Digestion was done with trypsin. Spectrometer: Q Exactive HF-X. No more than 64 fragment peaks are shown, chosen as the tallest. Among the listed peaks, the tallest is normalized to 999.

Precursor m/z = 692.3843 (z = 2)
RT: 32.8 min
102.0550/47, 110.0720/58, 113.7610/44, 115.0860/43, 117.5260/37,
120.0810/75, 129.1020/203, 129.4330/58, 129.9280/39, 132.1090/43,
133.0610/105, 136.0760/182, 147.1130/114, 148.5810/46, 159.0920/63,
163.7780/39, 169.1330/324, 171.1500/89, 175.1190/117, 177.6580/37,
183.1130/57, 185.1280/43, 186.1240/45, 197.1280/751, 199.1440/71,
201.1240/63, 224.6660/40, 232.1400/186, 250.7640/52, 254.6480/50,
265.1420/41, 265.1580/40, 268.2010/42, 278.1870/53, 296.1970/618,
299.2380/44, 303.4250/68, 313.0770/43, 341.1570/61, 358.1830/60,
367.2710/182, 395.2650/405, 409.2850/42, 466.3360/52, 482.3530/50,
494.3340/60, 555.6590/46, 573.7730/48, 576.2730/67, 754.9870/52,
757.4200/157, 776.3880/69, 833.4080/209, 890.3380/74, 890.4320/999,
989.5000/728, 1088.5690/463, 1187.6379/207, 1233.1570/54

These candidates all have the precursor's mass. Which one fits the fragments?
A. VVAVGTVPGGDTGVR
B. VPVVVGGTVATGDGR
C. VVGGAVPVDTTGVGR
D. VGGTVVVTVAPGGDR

Choice B (VPVVVGGTVATGDGR).

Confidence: 99%
Labelled peaks:
890.4320 → y10
197.1280 → b2
989.5000 → y11
296.1970 → b3
1088.5690 → y12
395.2650 → b4
169.1330 → a2
833.4080 → y9
1187.6379 → y13
232.1400 → y2
367.2710 → a4
175.1190 → y1
171.1500 → int(VV-CO)
199.1440 → int(VV)
776.3880 → y8
576.2730 → y6
201.1240 → int(TV)
494.3340 → b5
183.1130 → int(TV-H2O)
278.1870 → b3-H2O
466.3360 → a5
268.2010 → a3